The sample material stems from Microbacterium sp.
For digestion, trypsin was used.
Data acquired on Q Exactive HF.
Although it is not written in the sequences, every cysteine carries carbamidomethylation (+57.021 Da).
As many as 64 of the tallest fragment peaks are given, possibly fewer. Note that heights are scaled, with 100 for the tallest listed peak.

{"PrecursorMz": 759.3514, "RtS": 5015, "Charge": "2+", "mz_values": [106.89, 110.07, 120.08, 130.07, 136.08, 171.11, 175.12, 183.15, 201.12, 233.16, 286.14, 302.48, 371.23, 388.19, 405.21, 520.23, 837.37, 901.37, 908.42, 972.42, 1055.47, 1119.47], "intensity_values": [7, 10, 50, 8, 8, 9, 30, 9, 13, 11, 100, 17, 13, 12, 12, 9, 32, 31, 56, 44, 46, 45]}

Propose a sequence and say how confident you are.
IGDLFASFM(+15.99)DTER
Match confidence: 99%
Competing matches: none in contention

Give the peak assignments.
b3 (286.14), y8-CH4SO (908.42), imm(F) (120.08), y9 (1119.47), y8 (972.42), y7-CH4SO (837.37), y7 (901.37), y1 (175.12), y3-NH3 (388.19), y3 (405.21), b2 (171.11), y4 (520.23)

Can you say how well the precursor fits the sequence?
Compared with the calculated m/z (759.3507), the error amounts to +1.0 ppm.

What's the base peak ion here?
Assignment for m/z 286.14: b3, i.e. the first 3 residues (IGD), charge 1+.